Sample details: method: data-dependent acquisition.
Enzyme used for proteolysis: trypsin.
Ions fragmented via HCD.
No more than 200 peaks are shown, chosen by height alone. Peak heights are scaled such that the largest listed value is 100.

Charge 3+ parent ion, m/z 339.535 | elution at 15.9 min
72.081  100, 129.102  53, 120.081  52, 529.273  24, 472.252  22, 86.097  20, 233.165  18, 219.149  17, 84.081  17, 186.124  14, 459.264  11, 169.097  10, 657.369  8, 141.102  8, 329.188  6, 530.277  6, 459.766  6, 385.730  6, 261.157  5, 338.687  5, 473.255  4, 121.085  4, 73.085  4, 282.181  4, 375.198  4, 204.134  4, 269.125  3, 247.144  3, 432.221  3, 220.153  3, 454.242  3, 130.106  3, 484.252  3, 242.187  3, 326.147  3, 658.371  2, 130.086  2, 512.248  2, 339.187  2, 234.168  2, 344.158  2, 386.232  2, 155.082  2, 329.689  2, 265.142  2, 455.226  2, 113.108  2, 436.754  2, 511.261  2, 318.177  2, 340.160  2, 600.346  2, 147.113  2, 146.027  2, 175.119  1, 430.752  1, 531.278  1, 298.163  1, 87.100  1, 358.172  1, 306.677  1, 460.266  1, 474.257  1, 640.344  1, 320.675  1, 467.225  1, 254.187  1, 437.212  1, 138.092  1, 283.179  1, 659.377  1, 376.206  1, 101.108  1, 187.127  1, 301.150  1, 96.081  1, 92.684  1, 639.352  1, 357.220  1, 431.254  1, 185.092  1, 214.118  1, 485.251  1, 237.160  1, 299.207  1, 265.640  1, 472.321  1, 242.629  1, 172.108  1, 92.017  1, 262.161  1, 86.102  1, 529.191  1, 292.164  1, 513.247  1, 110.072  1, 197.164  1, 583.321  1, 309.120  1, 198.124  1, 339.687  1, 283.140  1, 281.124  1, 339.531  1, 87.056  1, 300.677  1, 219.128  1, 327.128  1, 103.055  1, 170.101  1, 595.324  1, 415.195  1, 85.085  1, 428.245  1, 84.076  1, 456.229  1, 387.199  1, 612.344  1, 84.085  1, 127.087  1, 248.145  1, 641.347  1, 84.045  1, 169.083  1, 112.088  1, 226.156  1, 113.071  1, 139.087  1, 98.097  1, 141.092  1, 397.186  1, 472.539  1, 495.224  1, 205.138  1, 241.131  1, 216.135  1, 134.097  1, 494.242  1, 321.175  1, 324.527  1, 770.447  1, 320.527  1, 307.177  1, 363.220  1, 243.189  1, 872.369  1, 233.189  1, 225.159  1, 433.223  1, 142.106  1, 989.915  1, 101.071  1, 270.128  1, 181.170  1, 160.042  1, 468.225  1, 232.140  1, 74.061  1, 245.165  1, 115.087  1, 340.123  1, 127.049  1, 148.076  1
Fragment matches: 147.113 y1 +K, 74.061 y1^2, 204.134 y2 +G, 318.177 y3 +N, 375.198 y4 +G, 472.252 y5 +P, 657.369 y6 +K(cam), 329.188 y6^2, 770.447 y7 +I, 385.730 y7^2, 459.264 y8^2 +F, 247.144 b2 +VF, 129.102 y1-18, 130.086 y1-17, 186.124 y2-18, 301.150 y3-17, 358.172 y4-17, 455.226 y5-17, 640.344 y6-17, 320.675 y6-17^2, 219.149 a2, 127.087 int(PG-28), 155.082 int(PG), 233.165 int(FI-28), 261.157 int(FI), 269.125 int(PGN), 299.207 int(IK(cam)), 326.147 int(PGNG), 454.242 int(K(cam)PGN), 72.081 imm(V), 84.081 imm(K-17), 86.097 imm(L/I), 87.056 imm(N), 101.108 imm(K), 120.081 imm(F), 73.085 imm(V)+i, 85.085 imm(K-17)+i, 87.100 imm(L/I)+i, 121.085 imm(F)+i, 130.106 y1-18+i, 187.127 y2-18+i, 205.138 y2+i, 220.153 a2+i, 234.168 int(FI-28)+i, 248.145 b2+i, 262.161 int(FI)+i, 270.128 int(PGN)+i, 321.175 y6-17^2+i, 329.689 y6^2+i, 386.232 y7^2+i, 456.229 y5-17+i, 459.766 y8^2+i, 460.266 y8^2+2i, 473.255 y5+i, 474.257 y5+2i, 641.347 y6-17+i, 658.371 y6+i, 659.377 y6+2i
ID: VFIK(cam)PGNGK
P(correct): 50%
Alternative assignments: other (50%)
Measured neutral mass: 1015.583 Da